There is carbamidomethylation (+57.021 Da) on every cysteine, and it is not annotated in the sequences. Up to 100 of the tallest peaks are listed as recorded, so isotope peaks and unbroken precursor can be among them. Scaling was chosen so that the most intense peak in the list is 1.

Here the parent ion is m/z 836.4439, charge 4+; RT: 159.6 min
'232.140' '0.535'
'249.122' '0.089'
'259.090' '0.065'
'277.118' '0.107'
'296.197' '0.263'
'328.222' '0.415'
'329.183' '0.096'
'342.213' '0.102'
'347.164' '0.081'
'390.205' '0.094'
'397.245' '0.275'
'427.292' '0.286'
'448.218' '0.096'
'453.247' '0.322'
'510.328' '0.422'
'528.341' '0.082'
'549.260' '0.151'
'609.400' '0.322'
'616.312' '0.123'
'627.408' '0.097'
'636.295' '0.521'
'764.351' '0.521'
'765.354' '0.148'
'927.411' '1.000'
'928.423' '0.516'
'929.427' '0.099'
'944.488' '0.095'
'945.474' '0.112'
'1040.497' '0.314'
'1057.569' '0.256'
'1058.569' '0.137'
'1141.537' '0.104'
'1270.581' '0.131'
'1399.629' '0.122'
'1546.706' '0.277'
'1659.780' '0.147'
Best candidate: TLLVTVPGLGQYISGAILFEETLYQSTTDGR (near certain)
PTMs: none
Theoretical neutral mass: 3341.7395 Da
Error: +2.1 ppm
Explained intensity: 86%
Cleavages seen: 17 of 30
Peak labels: 232.140 -> y(2), 249.122 -> int(FE-CO), 259.090 -> int(EE), 277.118 -> int(FE), 328.222 -> b(3), 329.183 -> int(ISGA), 347.164 -> y(3), 397.245 -> int(VTVP), 427.292 -> b(4), 448.218 -> y(4), 453.247 -> int(PGLGQ), 510.328 -> b(5)-H2O, 528.341 -> b(5), 549.260 -> y(5), 609.400 -> b(6)-H2O, 627.408 -> b(6), 636.295 -> y(6), 764.351 -> y(7), 765.354 -> y(7) iso1, 927.411 -> y(8), 928.423 -> y(8) iso1, 929.427 -> y(8) iso2, 1040.497 -> y(9), 1141.537 -> y(10), 1270.581 -> y(11), 1399.629 -> y(12), 1546.706 -> y(13), 1659.780 -> y(14)

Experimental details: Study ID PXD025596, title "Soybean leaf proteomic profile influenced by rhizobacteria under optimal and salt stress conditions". The sample was taken from Glycine max. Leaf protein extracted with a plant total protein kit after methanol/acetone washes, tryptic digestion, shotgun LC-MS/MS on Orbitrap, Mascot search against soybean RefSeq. Sample conditions: material: leaf; setting: growth chamber, vermiculite; time: 28 days after planting. Proteins were subjected to digestion with trypsin. Tandem mass spectra were obtained on Q Exactive HF.